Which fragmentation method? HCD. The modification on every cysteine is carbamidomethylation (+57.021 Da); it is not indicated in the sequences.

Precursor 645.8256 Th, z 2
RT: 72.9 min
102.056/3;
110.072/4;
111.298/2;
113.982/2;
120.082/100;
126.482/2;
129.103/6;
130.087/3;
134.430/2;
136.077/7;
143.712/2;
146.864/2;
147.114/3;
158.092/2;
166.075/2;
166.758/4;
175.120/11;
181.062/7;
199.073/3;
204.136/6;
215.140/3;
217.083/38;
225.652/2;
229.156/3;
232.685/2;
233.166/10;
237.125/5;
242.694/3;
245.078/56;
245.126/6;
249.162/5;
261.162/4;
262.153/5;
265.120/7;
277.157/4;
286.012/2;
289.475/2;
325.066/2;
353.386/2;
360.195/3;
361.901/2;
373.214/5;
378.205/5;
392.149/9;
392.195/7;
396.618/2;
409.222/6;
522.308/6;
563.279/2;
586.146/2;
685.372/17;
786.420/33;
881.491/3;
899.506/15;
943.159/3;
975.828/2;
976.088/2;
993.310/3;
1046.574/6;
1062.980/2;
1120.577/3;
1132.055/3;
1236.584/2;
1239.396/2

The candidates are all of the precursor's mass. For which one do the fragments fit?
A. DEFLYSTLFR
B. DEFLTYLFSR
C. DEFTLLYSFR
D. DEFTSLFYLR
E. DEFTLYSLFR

Final answer: B, DEFLTYLFSR. The number of matched b and y ions is 6 for A, 10 for B, 7 for C, 5 for D and 7 for E.

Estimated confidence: 0.99
Identified fragments:
mz,ion
120.082,F immonium
245.078,b_2
217.083,a_2
786.420,y_6
685.372,y_5
899.506,y_7
175.120,y_1
233.166,internal FL-CO
392.149,b_3
265.120,internal TY
136.077,Y immonium
392.195,y_3-NH3
409.222,y_3
522.308,y_4
245.126,y_2-NH3
1046.574,y_8
262.153,y_2
378.205,internal LTY
249.162,internal YL-CO
237.125,internal TY-CO
277.157,internal YL
261.162,internal FL
360.195,internal LTY-H2O
215.140,internal LT
881.491,y_7-H2O
102.056,E immonium
158.092,y_1-NH3